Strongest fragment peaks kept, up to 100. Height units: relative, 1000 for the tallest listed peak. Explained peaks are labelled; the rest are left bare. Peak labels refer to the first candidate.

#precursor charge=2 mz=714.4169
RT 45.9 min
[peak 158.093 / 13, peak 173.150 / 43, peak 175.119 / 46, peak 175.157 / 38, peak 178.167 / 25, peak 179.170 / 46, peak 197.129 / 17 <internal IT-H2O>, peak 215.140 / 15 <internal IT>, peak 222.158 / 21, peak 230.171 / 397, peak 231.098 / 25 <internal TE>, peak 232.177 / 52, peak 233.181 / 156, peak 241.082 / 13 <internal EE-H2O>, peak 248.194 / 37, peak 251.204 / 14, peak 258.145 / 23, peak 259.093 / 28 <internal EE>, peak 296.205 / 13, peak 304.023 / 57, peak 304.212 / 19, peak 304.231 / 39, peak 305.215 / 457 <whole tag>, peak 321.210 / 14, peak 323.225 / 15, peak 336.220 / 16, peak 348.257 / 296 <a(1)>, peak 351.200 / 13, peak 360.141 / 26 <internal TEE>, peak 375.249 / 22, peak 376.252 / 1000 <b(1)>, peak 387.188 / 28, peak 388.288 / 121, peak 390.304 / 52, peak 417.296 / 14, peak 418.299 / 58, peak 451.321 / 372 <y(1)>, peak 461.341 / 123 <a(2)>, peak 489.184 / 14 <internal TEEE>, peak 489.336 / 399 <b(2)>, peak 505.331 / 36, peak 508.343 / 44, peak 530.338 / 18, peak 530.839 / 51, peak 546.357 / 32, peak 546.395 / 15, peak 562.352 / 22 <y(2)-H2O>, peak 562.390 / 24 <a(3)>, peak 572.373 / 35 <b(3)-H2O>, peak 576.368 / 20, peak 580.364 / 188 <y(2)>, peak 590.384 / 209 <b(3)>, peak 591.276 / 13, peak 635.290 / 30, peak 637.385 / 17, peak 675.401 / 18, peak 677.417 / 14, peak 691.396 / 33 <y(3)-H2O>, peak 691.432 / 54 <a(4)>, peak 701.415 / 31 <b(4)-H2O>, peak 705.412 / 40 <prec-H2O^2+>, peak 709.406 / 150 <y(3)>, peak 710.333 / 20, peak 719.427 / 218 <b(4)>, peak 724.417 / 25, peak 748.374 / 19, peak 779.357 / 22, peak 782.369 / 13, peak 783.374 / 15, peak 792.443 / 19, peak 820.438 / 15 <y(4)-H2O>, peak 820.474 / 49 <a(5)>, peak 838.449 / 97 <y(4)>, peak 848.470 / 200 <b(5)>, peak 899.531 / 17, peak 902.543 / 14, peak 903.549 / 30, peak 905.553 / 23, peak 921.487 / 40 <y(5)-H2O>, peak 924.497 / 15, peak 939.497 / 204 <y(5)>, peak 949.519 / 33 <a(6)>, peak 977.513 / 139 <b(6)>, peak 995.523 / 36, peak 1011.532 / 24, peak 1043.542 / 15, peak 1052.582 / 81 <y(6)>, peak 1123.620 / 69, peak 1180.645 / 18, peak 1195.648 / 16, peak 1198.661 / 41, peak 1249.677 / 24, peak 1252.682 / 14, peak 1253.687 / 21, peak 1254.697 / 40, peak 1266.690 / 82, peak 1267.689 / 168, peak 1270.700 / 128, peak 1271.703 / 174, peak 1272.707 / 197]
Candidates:
1. (tmtpro)-AITEEEK(tmtpro) | almost certain
Modified residues: a TMTpro tag on the N-terminus and a TMTpro tag on K7
Formula: C50[13C]14H108N10[15N]4O21
Calculated mass: 1426.8165 Da
Mass error: +2.0 ppm
Explained intensity: 61%
Backbone bonds with an ion: 6 of 6
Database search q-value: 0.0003
Neutral mass: 1426.819 Da
Residues whose order the peaks leave open: none
Looks chimeric with: (tmtpro)-LSAESEGK(tmtpro)/2 at m/z 714.91, with 505.33 = b(2) | 508.34 = y(2) | 576.37 = b(3) | 637.39 = y(3) | 724.42 = y(4) | 792.44 = b(5) | 924.50 = y(6) | 1011.53 = y(7)

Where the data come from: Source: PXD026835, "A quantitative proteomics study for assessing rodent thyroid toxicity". The sample analysed here came from Rattus norvegicus. Experimental condition: strain: Wistar (RjHan:WI), male; material: liver; fraction: 1. The proteins were cleaved with trypsin. For these measurements the instrument was Q Exactive HF and fragmentation was done by HCD.